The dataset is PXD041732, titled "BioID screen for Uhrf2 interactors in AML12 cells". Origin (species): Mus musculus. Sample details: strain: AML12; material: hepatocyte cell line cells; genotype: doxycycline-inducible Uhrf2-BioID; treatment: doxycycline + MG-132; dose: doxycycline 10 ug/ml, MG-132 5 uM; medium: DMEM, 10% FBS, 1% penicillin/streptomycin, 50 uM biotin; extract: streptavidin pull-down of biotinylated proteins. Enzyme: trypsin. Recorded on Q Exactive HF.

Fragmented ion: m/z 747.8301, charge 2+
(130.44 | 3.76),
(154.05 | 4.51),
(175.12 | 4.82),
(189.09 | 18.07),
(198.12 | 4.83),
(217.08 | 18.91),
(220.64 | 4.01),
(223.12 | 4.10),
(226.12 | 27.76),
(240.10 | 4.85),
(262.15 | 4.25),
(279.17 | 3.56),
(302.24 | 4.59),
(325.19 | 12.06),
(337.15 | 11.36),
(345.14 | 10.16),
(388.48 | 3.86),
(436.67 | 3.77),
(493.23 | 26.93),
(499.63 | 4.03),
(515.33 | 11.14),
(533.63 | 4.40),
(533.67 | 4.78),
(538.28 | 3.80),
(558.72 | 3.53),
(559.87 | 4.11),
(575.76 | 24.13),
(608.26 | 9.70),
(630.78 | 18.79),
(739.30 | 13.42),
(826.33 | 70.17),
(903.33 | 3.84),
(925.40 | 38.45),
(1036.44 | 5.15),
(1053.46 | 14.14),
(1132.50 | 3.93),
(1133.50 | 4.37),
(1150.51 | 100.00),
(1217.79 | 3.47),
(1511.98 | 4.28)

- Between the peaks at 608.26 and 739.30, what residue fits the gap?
  Difference 131.04, in line with methionine (M) (residue mass 131.04).

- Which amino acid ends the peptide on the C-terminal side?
  R, that is, arginine.

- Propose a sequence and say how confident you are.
  SEQPQVSMDSGSSR, 99%

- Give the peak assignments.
  - y(1), 175.12
- y(2), 262.15
- y(5), 493.23
- y(6), 608.26
- y(7), 739.30
- y(8), 826.33
- y(9), 925.40
- y(10), 1053.46
- y(11), 1150.51
- y(11)^2, 575.76
- b(2), 217.08
- b(3), 345.14
- y(10)-17, 1036.44
- y(11)-18, 1132.50
- y(12)-18^2, 630.78
- a(2), 189.09
- QP-28 internal, 198.12
- QP internal, 226.12
- PQV internal, 325.19
- y(11)-18 isotope, 1133.50

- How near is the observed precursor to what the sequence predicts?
  m/z calculated: 747.8281. Resulting error: +2.7 ppm.

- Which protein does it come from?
  Histone-lysine N-methyltransferase ASH1L (Ash1l, Q99MY8), residues 1492 to 1505.